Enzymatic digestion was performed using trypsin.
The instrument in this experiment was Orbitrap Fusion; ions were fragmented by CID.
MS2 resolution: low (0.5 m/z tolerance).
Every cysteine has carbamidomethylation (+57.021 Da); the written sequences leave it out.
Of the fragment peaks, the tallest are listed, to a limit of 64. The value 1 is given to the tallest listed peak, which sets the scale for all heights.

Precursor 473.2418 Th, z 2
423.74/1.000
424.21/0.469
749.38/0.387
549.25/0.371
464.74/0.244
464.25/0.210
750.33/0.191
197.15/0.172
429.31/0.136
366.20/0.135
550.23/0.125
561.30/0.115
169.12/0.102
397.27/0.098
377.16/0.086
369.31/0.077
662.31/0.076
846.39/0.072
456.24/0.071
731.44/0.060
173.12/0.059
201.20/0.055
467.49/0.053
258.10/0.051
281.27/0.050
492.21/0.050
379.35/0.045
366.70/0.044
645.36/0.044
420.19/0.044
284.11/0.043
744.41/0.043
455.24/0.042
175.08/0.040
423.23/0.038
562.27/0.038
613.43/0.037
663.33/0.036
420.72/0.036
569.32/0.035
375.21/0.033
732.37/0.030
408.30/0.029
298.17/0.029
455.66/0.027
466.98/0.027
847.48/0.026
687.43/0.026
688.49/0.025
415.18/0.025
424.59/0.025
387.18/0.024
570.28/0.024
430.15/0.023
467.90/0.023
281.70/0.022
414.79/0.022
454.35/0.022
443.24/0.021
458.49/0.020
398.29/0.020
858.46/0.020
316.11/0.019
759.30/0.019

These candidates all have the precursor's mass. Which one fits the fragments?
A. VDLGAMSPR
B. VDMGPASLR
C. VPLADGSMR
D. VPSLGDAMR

The answer is VPSLGDAMR, option D.

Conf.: 99%
Fragment annotation: y1 175.08, y3 377.16, y4 492.21, y5 549.25, y6 662.31, y7 749.38, y7 2+ 375.21, y8 846.39, y8 2+ 423.74, b2 197.15, b3 284.11, b4 397.27, b5 454.35, b6 569.32, y6-NH3 645.36, y7-H2O 731.44, y7-H2O 2+ 366.20, a2 169.12, prec-H2O 2+ 464.25, b4 M+1 398.29, y5 M+1 550.23, y6 M+1 663.33, y7 M+1 750.33, y8 M+1 847.48